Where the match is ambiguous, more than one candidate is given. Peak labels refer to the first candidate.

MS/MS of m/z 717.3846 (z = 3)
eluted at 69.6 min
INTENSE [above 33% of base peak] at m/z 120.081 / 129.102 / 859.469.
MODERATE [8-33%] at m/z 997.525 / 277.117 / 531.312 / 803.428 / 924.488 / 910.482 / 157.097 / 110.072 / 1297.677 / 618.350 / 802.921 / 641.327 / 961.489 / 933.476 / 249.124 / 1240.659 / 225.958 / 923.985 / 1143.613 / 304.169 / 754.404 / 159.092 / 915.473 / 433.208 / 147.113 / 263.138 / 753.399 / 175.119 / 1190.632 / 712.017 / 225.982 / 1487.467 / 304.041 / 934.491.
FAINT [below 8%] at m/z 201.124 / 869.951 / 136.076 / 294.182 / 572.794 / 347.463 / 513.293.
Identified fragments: {"147.113": "y1", "531.312": "y5", "618.350": "y6", "933.476": "y8", "1143.613": "y10", "1240.659": "y11", "1297.677": "y12", "753.399": "y14^2+", "802.921": "y15^2+", "859.469": "y16^2+", "923.985": "y17^2+", "997.525": "y18^2+", "157.097": "b2", "304.169": "b3", "433.208": "b4", "910.482": "b9", "513.293": "y5-18", "915.473": "y8-18", "129.102": "a2", "201.124": "internal SL", "249.124": "internal FE-28", "277.117": "internal FE", "110.072": "immonium H", "120.081": "immonium F", "159.092": "immonium W", "803.428": "y15^2+ 13C", "924.488": "y17^2+ 13C"}
Matches: {"GVFEIVAHGPPLEWSPSSLK": "99%"}
Elemental formula: C101H152N24O28
Monoisotopic mass: 2149.1208 Da
Intensity explained: 79%
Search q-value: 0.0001
Residues whose order the peaks leave open: G1-V2, A7-H8, P11-L12, E13-W14, P16-L19

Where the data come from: The biological material was derived from Scophthalmus maximus. Sample conditions: material: liver lipid droplets; time: 48 hours post-injection; treatment: PBS injection (control). The protein sample was treated with trypsin for digestion. MS2 spectra: HCD, acquired on Q Exactive HF.